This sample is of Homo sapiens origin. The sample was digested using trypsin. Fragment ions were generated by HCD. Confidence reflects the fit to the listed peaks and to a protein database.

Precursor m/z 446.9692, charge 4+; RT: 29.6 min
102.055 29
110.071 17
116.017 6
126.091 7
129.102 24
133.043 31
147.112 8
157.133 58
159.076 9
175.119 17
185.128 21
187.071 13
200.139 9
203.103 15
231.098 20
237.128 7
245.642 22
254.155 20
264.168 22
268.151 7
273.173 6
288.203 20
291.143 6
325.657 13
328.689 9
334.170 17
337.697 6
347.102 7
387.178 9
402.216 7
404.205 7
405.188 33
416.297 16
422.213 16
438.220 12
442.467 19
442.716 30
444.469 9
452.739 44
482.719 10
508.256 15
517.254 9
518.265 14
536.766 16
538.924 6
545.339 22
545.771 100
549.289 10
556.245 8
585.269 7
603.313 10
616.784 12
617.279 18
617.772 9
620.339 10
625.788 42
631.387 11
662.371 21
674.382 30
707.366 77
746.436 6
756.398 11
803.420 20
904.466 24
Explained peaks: E immonium at 102.055 | H immonium at 110.071 | C(cam) immonium at 133.043 | internal GE-CO at 159.076 | y1 at 175.119 | internal GE at 187.071 | y3-NH3++ at 200.139 | internal ET-CO at 203.103 | internal ET at 231.098 | y4-H2O++ at 264.168 | b4++ at 268.151 | y4++ at 273.173 | y2 at 288.203 | b2-NH3 at 291.143 | y5-H2O++ at 328.689 | y5++ at 337.697 | internal C(+57.02)GE at 347.102 | y6++ at 402.216 | b3-H2O at 404.205 | b3-NH3 at 405.188 | y3 at 416.297 | b3 at 422.213 | precursor-H2O++++ at 442.467 | precursor-NH3++++ at 442.716 | y7++ at 452.739 | b8-H2O++ at 482.719 | y8-H2O++ at 508.256 | y9-H2O++ at 536.766 | y13+++ at 538.924 | y4 at 545.339 | y9++ at 545.771 | b9++ at 556.245 | y10-H2O++ at 616.784 | y10-NH3++ at 617.279 | y10++ at 625.788 | y5 at 674.382 | y6 at 803.420 | y7 at 904.466
Rank 1: (+42.01)-KHNLC(+57.02)GETEEEKIR [99%]
Calculated monoisotopic mass: 1783.8523 Da
Mass error: -2.6 ppm
Bonds covered: 11 of 13